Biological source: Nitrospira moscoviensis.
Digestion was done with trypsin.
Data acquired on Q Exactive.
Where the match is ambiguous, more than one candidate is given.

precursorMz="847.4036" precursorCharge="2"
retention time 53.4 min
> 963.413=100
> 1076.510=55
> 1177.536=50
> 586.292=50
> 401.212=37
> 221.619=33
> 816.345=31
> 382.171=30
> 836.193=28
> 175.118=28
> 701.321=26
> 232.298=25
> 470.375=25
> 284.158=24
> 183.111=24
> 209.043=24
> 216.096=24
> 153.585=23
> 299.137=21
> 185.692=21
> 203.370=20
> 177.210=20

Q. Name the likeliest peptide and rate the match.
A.
* VTTNTTLFDDANPER, probability 99%

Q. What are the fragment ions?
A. [(175.118, "y1"), (183.111, "b2-H2O"), (216.096, "int(TN)"), (284.158, "b3-H2O"), (401.212, "y3"), (586.292, "y5"), (701.321, "y6"), (816.345, "y7"), (963.413, "y8"), (1177.536, "y10")]